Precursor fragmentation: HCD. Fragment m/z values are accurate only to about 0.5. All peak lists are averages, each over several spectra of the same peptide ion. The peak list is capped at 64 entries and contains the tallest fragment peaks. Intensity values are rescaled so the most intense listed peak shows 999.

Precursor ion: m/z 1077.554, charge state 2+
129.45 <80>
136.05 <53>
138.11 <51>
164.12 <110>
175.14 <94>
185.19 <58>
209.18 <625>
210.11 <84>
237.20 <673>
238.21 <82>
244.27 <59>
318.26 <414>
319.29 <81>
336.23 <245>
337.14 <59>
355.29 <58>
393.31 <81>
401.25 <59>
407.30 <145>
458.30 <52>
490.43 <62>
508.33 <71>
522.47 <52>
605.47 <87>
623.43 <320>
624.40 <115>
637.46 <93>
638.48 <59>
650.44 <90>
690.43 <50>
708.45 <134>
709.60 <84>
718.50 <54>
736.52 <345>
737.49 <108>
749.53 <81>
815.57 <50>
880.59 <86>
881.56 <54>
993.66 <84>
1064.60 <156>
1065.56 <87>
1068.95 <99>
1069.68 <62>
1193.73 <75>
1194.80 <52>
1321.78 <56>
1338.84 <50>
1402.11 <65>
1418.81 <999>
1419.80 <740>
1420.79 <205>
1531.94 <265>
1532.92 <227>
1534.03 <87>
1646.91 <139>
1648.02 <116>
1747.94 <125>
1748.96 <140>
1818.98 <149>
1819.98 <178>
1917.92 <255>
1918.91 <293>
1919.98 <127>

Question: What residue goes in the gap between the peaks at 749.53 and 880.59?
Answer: Observed difference: 131.06. Matching residue: methionine (M). Residue mass: 131.04.

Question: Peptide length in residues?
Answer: Its length is 19 residues.

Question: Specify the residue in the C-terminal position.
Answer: Arginine (R)

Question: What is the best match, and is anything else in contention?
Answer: HVVATDLPQEALMVQEFAR
Confidence: very strong, 99%

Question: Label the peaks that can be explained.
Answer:
- 175.14: y1
- 209.18: a2
- 237.20: b2
- 318.26: b3-H2O
- 336.23: b3
- 393.31: y3
- 407.30: b4
- 490.43: b5-H2O
- 508.33: b5
- 522.47: y4
- 605.47: b6-H2O
- 623.43: b6
- 624.40: b6 isotope
- 650.44: y5
- 708.45: a7
- 718.50: b7-H2O
- 736.52: b7
- 737.49: b7 isotope
- 749.53: y6
- 815.57: b8-H2O
- 880.59: y7
- 881.56: y7 isotope
- 993.66: y8
- 1064.60: y9
- 1065.56: y9 isotope
- 1068.95: p-H2O++
- 1193.73: y10
- 1194.80: y10 isotope
- 1321.78: y11
- 1418.81: y12
- 1419.80: y12 isotope
- 1531.94: y13
- 1532.92: y13 isotope
- 1646.91: y14
- 1648.02: y14 isotope
- 1747.94: y15
- 1748.96: y15 isotope
- 1818.98: y16
- 1819.98: y16 isotope
- 1917.92: y17
- 1918.91: y17 isotope

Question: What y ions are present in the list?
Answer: y1, y3, y4, y5, y6, y7, y8, y9, y10, y11, y12, y13, y14, y15, y16 and y17.

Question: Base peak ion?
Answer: m/z 1418.81 is assigned as y12, that is, the last 12 residues (PQEALMVQEFAR), charge 1+.